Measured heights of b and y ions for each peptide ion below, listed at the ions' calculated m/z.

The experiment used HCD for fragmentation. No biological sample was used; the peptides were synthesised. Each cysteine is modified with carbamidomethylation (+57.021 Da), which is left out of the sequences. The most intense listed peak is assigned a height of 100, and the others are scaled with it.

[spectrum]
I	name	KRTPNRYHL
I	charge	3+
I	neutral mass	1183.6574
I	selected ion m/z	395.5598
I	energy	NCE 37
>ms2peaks
132.102 <71> y1
193.629 <13> b3^2
269.161 <29> y2
285.203 <17> b2
377.228 <100> b6^2
432.224 <18> y3
527.289 <17> b8^2
597.347 <37> b5

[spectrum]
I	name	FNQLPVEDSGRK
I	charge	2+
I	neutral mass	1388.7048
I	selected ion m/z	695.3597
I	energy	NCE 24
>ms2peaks
147.113 <1> y1
262.119 <6> b2
360.235 <1> y3
390.177 <35> b3
444.233 <2> y8^2
447.267 <7> y4
500.775 <2> y9^2
503.261 <26> b4
562.294 <4> y5
564.804 <9> y10^2
621.826 <5> y11^2
691.337 <4> y6
699.382 <1> b6
790.405 <1> y7
828.425 <1> b7
887.458 <100> y8
943.452 <3> b8
1000.542 <14> y9
1128.601 <3> y10
1243.607 <1> b11

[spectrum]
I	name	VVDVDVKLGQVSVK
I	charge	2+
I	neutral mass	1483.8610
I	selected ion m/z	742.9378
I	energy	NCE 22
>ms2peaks
147.113 <22> y1
199.144 <27> b2
246.181 <11> y2
314.171 <43> b3
333.213 <27> y3
413.239 <20> b4
432.282 <12> y4
528.266 <53> b5
536.822 <6> y10^2
586.356 <71> y11^2
617.362 <51> y6
620.351 <4> b12^2
627.335 <33> b6
643.869 <100> y12^2
693.404 <27> y13^2
730.446 <52> y7
755.430 <11> b7
858.541 <52> y8
868.514 <28> b8
925.535 <4> b9
957.609 <46> y9
1072.636 <43> y10
1152.662 <12> b11
1171.704 <7> y11
1239.694 <7> b12
1286.731 <38> y12
1338.763 <13> b13

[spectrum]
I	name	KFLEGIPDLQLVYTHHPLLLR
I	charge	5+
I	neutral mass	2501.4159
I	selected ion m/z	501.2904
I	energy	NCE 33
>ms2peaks
175.119 <16> y1
306.216 <10> y5^2
374.745 <17> y6^2
443.275 <23> y7^2
493.798 <14> y8^2
571.316 <10> b10^2
575.319 <100> b5
575.330 <100> y9^2
605.681 <49> y15^3
611.424 <88> y5
624.864 <22> y10^2
677.392 <7> b12^2
681.406 <19> y11^2
688.403 <12> b6
748.483 <27> y6
859.491 <19> y14^2
885.542 <9> y7
986.589 <11> y8
1149.653 <9> y9

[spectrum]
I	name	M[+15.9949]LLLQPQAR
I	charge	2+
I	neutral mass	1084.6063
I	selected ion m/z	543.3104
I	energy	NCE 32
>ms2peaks
175.119 <6> y1
236.137 <1> y4^2
246.156 <3> y2
261.127 <56> b2
300.167 <1> y5^2
356.709 <1> y6^2
374.211 <73> b3
374.215 <73> y3
413.251 <1> y7^2
471.267 <89> y4
487.295 <5> b4
599.326 <47> y5
615.353 <2> b5
712.406 <100> b6
712.410 <100> y6
825.494 <78> y7
938.578 <9> y8

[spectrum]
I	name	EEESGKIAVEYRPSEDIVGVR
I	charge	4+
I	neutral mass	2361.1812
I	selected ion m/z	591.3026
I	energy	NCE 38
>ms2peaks
175.119 <45> y1
215.642 <6> y4^2
259.092 <11> b2
274.187 <6> y2
331.209 <92> y3
430.277 <85> y4
486.261 <4> y9^2
543.361 <35> y5
564.312 <6> y10^2
568.309 <5> y15^3
611.007 <3> y16^3
645.844 <79> y11^2
658.388 <11> y6
702.039 <3> y19^3
710.365 <74> y12^2
759.899 <66> y13^2
787.431 <6> y7
795.418 <100> y14^2
844.405 <5> b8
851.960 <62> y15^2
910.421 <4> b16^2
944.518 <5> y17^2
971.516 <30> y9

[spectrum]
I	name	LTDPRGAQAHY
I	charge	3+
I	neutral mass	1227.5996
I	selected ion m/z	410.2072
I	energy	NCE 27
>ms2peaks
182.081 <3> y1
215.139 <3> b2
319.140 <5> y2
330.166 <2> b3
390.177 <1> y3
401.701 <1> y7^2
450.228 <100> y8^2
507.741 <3> y9^2
518.236 <1> y4
558.265 <14> y10^2
583.320 <1> b5
646.294 <1> y6
899.448 <1> y8

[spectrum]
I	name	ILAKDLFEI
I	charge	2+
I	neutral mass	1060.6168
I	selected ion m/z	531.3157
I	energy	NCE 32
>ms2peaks
132.102 <83> y1
227.175 <57> b2
261.145 <8> y2
298.213 <5> b3
401.247 <3> b7^2
408.213 <4> y3
426.307 <3> b4
541.334 <27> b5
654.419 <35> b6
764.419 <13> y6
801.487 <45> b7
835.456 <100> y7
930.529 <39> b8
948.540 <37> y8

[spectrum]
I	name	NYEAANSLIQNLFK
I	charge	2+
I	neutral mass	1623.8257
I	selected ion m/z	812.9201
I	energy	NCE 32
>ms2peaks
147.113 <11> y1
278.114 <100> b2
294.181 <27> y2
407.156 <87> b3
438.271 <1> y7^2
478.193 <22> b4
521.308 <34> y4
549.230 <8> b5
649.367 <45> y5
663.273 <2> b6
750.305 <3> b7
755.899 <1> y13^2
762.451 <39> y6
863.389 <1> b8
875.535 <19> y7
962.567 <29> y8
976.473 <1> b9
1076.610 <40> y9
1104.532 <1> b10
1147.647 <38> y10
1218.684 <39> y11
1347.727 <26> y12
1510.790 <1> y13

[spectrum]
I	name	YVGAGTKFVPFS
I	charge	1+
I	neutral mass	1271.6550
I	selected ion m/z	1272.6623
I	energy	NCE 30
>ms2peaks
263.139 <3> b2
320.160 <7> b3
350.171 <7> y3
391.198 <4> b4
448.219 <4> b5
449.239 <2> y4
549.267 <8> b6
677.362 <20> b7
724.403 <5> y6
824.430 <79> b8
825.451 <2> y7
882.472 <2> y8
923.499 <100> b9
953.509 <1> y9
1010.531 <3> y10
1020.551 <2> b10
1167.620 <4> b11

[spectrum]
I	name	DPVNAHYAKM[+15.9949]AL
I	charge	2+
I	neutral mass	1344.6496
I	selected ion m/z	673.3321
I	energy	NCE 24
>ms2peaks
132.102 <1> y1
203.139 <2> y2
213.087 <3> b2
312.155 <6> b3
350.174 <8> y3
425.218 <1> y7^2
426.198 <4> b4
460.737 <1> y8^2
478.269 <5> y4
497.235 <6> b5
498.749 <2> b9^2
517.758 <5> y9^2
549.307 <5> y5
567.292 <5> y10^2
572.266 <13> b10^2
607.785 <40> b11^2
615.819 <100> y11^2
634.294 <6> b6
712.370 <6> y6
797.358 <5> b7
849.429 <7> y7
868.395 <6> b8
920.466 <4> y8
996.490 <11> b9
1034.509 <7> y9
1133.577 <1> y10
1143.525 <1> b10

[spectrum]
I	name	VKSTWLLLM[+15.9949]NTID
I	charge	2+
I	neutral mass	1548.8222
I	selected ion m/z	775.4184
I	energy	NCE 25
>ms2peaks
228.171 <27> b2
247.129 <51> y2
315.203 <9> b3
348.177 <4> y3
416.250 <7> b4
462.219 <13> y4
544.812 <7> b9^2
601.834 <14> b10^2
602.330 <42> b5
609.255 <29> y5
652.358 <100> b11^2
708.900 <6> b12^2
715.414 <71> b6
722.339 <32> y6
828.498 <88> b7
835.423 <18> y7
941.582 <57> b8
948.507 <11> y8
1088.617 <30> b9
1134.586 <6> y9
1202.660 <16> b10
1303.708 <44> b11
1322.666 <3> y11

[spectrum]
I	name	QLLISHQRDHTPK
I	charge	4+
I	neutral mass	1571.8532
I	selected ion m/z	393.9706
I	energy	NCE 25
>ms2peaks
147.113 <5> y1
242.150 <1> b2
244.166 <25> y2
340.177 <12> y8^3
345.213 <5> y3
369.188 <49> y9^3
377.204 <3> y6^2
406.883 <58> y10^3
441.233 <17> y7^2
444.577 <49> y11^3
476.257 <9> b12^3
482.272 <15> y4
509.762 <25> y8^2
553.279 <100> y9^2
609.821 <35> y10^2
666.363 <10> y11^2